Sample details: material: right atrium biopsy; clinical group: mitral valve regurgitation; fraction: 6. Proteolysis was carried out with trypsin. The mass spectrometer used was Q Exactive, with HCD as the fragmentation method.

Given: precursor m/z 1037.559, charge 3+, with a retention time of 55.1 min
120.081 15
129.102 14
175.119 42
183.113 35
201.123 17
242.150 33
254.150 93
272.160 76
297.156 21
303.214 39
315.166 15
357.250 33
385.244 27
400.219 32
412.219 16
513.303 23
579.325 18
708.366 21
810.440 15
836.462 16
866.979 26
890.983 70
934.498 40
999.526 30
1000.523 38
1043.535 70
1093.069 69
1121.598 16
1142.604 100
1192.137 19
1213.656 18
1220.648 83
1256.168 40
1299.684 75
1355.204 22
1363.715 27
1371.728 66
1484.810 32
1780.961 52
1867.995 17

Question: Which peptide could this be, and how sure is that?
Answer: ISALQSAGVVVSMSPAQLGTTIYKEFEKR (near certain)

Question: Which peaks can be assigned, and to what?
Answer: 1142.604 (y20²⁺); 254.150 (b3-H2O); 1220.648 (y22²⁺); 272.160 (b3); 1299.684 (y24²⁺); 1043.535 (y18²⁺); 890.983 (y15²⁺); 1093.069 (y19²⁺); 1371.728 (y11); 1780.961 (y15); 175.119 (y1); 934.498 (y16²⁺); 1256.168 (y23²⁺); 303.214 (y2); 1000.523 (y7 M+1); 183.113 (b2-H2O); 357.250 (a4); 242.150 (internal LQ); 1484.810 (y12); 400.219 (internal SALQ); 999.526 (y7); 1363.715 (y25²⁺); 385.244 (b4); 513.303 (b5); 1355.204 (y25-NH3²⁺); 297.156 (internal PAQ); 708.366 (y5); 1192.137 (y21²⁺); 579.325 (y4); 1213.656 (y9); 1867.995 (y16); 201.123 (b2); 836.462 (y6); 810.440 (b9-NH3); 315.166 (internal SAGV); 120.081 (imm(F))

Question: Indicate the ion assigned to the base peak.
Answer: m/z: 1142.604 | Ion: y20²⁺ | Description: the last 20 residues (VVSMSPAQLGTTIYKEFEKR), charge 2+

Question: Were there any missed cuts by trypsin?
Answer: Count: 2. Location: after K24 and K28.